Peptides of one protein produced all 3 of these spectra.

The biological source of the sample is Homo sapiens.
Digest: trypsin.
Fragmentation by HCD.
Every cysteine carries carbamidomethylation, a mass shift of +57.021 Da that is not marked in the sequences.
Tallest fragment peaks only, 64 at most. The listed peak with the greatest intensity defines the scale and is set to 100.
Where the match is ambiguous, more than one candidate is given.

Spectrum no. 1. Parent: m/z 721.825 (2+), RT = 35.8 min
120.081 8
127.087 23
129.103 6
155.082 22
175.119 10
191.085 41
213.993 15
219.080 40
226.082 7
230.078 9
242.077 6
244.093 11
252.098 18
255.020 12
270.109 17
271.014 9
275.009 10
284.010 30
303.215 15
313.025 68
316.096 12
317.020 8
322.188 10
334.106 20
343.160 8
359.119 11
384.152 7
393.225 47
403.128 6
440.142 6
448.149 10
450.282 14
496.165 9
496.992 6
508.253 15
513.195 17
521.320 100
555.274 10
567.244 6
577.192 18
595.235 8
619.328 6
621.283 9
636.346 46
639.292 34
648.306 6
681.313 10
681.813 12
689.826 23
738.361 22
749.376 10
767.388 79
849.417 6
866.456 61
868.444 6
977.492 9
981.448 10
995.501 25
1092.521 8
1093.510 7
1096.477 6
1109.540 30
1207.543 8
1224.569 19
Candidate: M(+15.99)ADNEVMDAFRK [firm, 99%]
Fragment annotation:
m/z 120.081: Imm-F
m/z 129.103: y1-H2O
m/z 155.082: b2-CH4SO
m/z 191.085: a2
m/z 219.080: b2
m/z 226.082: internal NE-H2O
m/z 230.078: internal DN
m/z 244.093: internal NE
m/z 270.109: b3-CH4SO
m/z 303.215: y2
m/z 316.096: b3-H2O
m/z 334.106: b3
m/z 343.160: internal NEV
m/z 359.119: internal DNE
m/z 384.152: b4-CH4SO
m/z 448.149: b4
m/z 450.282: y3
m/z 513.195: b5-CH4SO
m/z 521.320: y4
m/z 555.274: y9(2+)
m/z 577.192: b5
m/z 636.346: y5
m/z 648.306: y11(2+)
m/z 689.826: p-CH4SO(2+)
m/z 749.376: y6-H2O
m/z 767.388: y6
m/z 866.456: y7
m/z 977.492: y8-H2O
m/z 995.501: y8
m/z 1092.521: y9-NH3
m/z 1109.540: y9
m/z 1207.543: y10-NH3
m/z 1224.569: y10

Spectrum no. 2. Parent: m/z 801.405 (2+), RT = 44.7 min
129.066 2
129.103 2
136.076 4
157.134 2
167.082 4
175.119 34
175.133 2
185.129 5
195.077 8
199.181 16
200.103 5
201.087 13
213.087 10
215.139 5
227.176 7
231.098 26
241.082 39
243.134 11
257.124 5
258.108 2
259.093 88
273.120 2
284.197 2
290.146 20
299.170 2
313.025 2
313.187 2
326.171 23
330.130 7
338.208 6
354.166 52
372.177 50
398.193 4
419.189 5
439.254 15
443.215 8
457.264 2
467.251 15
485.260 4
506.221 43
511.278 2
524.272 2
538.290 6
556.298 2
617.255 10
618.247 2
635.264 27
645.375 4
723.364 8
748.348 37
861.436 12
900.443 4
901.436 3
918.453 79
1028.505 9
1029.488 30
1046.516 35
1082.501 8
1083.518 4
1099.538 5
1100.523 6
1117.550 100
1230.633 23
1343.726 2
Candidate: EELIAQGLLESEDR [firm, 99%]
Fragment annotation:
m/z 157.134: internal IA-CO
m/z 175.119: y1
m/z 185.129: internal IA
m/z 199.181: internal LI-CO
m/z 200.103: internal AQ
m/z 215.139: internal EL-CO
m/z 227.176: internal LI
m/z 231.098: a2
m/z 241.082: b2-H2O
m/z 243.134: internal EL
m/z 257.124: internal AQG
m/z 259.093: b2
m/z 273.120: y2-NH3
m/z 284.197: internal GLL
m/z 290.146: y2
m/z 299.170: internal QGL
m/z 313.187: internal IAQ
m/z 354.166: b3-H2O
m/z 372.177: b3
m/z 419.189: y3
m/z 457.264: a4
m/z 467.251: b4-H2O
m/z 485.260: b4
m/z 506.221: y4
m/z 538.290: b5-H2O
m/z 556.298: b5
m/z 617.255: y5-H2O
m/z 635.264: y5
m/z 723.364: b7-H2O
m/z 748.348: y6
m/z 861.436: y7
m/z 900.443: y8-H2O
m/z 901.436: y8-NH3
m/z 918.453: y8
m/z 1028.505: y9-H2O
m/z 1029.488: y9-NH3
m/z 1046.516: y9
m/z 1099.538: y10-H2O
m/z 1100.523: y10-NH3
m/z 1117.550: y10
m/z 1230.633: y11
m/z 1343.726: y12

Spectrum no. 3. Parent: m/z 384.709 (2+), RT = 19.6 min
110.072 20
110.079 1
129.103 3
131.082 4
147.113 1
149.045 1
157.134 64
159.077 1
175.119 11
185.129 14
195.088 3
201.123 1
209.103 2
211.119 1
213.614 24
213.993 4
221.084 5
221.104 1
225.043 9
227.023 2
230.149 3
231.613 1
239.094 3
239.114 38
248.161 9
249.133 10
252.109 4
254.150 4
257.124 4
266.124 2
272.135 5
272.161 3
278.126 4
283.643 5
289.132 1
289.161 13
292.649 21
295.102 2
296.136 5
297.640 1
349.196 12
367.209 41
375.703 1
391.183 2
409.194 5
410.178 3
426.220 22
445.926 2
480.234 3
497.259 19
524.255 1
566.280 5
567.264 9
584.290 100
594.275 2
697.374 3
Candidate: ALSAHNR [firm, 99%]
Fragment annotation:
m/z 110.072: Imm-H
m/z 131.082: internal SA-CO
m/z 157.134: a2
m/z 159.077: internal SA
m/z 175.119: y1
m/z 185.129: b2
m/z 201.123: internal LS
m/z 209.103: internal AH
m/z 249.133: y4(2+)
m/z 252.109: internal HN
m/z 254.150: b3-H2O
m/z 272.135: y2-NH3
m/z 272.161: b3
m/z 278.126: internal SAH-H2O
m/z 283.643: y5-H2O(2+)
m/z 289.161: y2
m/z 292.649: y5(2+)
m/z 296.136: internal SAH
m/z 375.703: p-H2O(2+)
m/z 409.194: y3-NH3
m/z 410.178: internal SAHN
m/z 426.220: y3
m/z 480.234: y4-NH3
m/z 497.259: y4
m/z 566.280: y5-H2O
m/z 567.264: y5-NH3
m/z 584.290: y5
m/z 697.374: y6

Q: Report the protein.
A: Transcriptional adapter 3 (TADA3, O75528).

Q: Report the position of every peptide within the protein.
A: EELIAQGLLESEDR (320-333), ALSAHNR (355-361), MADNEVMDAFRK (386-397).

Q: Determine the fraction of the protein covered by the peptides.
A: Coverage 8% (33/432 residues).